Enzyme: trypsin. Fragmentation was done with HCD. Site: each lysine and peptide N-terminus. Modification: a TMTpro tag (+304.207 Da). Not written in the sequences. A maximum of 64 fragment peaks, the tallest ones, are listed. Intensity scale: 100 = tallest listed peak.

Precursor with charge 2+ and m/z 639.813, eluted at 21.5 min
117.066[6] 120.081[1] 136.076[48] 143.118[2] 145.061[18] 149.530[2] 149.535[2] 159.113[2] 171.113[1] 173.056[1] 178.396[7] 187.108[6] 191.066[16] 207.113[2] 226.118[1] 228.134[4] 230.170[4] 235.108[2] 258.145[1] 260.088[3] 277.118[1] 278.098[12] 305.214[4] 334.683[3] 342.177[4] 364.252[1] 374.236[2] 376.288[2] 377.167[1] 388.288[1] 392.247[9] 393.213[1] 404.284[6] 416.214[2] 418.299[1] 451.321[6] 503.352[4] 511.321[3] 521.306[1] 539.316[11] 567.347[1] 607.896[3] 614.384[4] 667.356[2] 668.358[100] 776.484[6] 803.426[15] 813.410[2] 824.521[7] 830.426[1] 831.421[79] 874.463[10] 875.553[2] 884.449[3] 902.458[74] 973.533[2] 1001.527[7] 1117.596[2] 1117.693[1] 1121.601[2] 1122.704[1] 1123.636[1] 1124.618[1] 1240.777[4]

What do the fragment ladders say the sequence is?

The 2+ precursor ion, m/z 639.813, has neutral mass 1277.611 Da.

Reading the y ions from the C-terminus, with water plus a proton (19.018) as the start:
y2 191.066: +172.048 = possibly D + G (order not shown)
y3 278.098: +87.032 = S
y4 377.167: +99.069 = V
Interval from the last y ion to the full peptide (MH+): 901.45 = a gap (residues unknown)

The b series goes from the N-terminus, and its starting value is a proton (1.007):
b1 392.247: +391.240 = S with the terminal +304.21
b2 539.316: +147.069 = F
b3 668.358: +129.042 = E
b4 831.421: +163.063 = Y
b5 902.458: +71.037 = A
b6 1001.527: +99.069 = V
MH+ minus water minus the last b ion: 259.08 = possibly M + Q (order not shown)

From these steps alone: SFEYAVS[172.048 Da].

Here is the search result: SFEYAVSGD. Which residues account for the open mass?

GD accounts for the 172.048 gap (calc. 172.048).
Peptide mass: 1277.610 Da (calculated).

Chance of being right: 99%
Explained peaks:
117.066 int. SG-CO
120.081 immonium F
136.076 immonium Y
143.118 int. AV-CO
145.061 int. SG
159.113 int. VS-CO
171.113 int. AV
173.056 y2-H2O
187.108 int. VS
191.066 y2
207.113 int. YA-CO
235.108 int. YA
258.145 int. AVS
260.088 y3-H2O
277.118 int. FE
278.098 y3
305.214 whole tag
364.252 a1
377.167 y4
392.247 b1
511.321 a2
521.306 b2-H2O
539.316 b2
668.358 b3
803.426 a4
813.410 b4-H2O
831.421 b4
874.463 a5
884.449 b5-H2O
902.458 b5
973.533 a6
1001.527 b6